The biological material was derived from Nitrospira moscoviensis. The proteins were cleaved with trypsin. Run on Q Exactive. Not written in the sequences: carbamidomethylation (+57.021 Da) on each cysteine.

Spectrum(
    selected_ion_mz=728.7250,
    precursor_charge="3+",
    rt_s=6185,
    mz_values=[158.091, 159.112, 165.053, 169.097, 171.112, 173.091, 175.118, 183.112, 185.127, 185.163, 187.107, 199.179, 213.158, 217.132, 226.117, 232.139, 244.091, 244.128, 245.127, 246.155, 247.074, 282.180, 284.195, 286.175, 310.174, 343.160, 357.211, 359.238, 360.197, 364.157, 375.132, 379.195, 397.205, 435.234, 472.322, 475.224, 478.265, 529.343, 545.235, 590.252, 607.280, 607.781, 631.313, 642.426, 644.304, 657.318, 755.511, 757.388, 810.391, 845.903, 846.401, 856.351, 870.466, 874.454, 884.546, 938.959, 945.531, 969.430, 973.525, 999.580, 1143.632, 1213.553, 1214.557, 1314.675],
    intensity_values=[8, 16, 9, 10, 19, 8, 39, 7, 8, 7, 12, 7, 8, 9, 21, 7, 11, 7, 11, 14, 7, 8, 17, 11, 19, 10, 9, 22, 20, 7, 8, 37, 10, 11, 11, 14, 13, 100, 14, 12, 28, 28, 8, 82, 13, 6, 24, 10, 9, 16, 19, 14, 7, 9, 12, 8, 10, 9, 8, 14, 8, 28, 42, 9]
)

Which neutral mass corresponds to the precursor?
2183.153 Da, the result of (m/z minus 1.00728) times 3.

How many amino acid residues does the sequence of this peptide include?
A total of 21 residues.

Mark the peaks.
175.118 [y1] | 246.155 [y2] | 359.238 [y3] | 472.322 [y4] | 529.343 [y5] | 642.426 [y6] | 755.511 [y7] | 884.546 [y8] | 999.580 [y9] | 1143.632 [y11] | 171.112 [b2] | 545.235 [b5] | 644.304 [b6] | 757.388 [b7] | 870.466 [b8] | 158.091 [y1-NH3] | 284.195 [ILG internal] | 343.160 [DQV internal] | 375.132 [MDQ internal]

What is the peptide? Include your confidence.
VAMDQVILGNGSDEILGLLAR (prob. 99%)